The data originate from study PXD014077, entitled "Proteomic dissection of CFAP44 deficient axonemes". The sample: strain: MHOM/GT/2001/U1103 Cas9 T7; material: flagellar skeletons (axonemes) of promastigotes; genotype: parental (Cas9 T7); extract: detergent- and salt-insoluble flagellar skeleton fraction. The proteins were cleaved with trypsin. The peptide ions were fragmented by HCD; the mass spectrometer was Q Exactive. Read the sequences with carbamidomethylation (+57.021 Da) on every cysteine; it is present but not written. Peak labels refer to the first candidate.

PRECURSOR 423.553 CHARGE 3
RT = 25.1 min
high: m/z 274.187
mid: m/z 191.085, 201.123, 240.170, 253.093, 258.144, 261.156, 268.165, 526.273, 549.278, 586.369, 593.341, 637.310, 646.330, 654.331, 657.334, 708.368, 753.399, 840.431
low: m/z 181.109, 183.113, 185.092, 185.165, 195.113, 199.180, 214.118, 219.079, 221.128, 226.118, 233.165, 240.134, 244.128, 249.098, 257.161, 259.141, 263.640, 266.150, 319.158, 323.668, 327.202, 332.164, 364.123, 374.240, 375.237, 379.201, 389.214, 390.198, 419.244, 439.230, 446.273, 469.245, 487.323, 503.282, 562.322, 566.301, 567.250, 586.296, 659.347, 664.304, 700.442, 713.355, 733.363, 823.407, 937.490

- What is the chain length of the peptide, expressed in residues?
  11 residues in total.

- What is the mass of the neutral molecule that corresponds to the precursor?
  1267.637 Da [(m/z − 1.00728) × 3].

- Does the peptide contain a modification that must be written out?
  Yes, oxidation on M1.

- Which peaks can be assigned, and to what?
  * 191.085 = a2
* 195.113 = y3(2+)
* 219.079 = b2
* 257.161 = y2-17
* 263.640 = y4(2+)
* 268.165 = b3-64
* 274.187 = y2
* 319.158 = y5-17(2+)
* 332.164 = b3
* 389.214 = y3
* 469.245 = y8(2+)
* 526.273 = y4
* 549.278 = int(PSVQH)
* 637.310 = y5-17
* 654.331 = y5
* 664.304 = int(PSVQHD)
* 753.399 = y6
* 823.407 = y7-17
* 840.431 = y7
* 937.490 = y8

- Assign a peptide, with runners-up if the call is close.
  - M[Oxidation]ALPSVQHDVR	0.99

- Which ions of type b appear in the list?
  b2 and b3.

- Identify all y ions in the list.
  y2, y3, y4, y5, y6, y7 and y8.

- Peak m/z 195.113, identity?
  The ion y3(2+) accounts for m/z 195.113: the last 3 residues (DVR), charge 2+.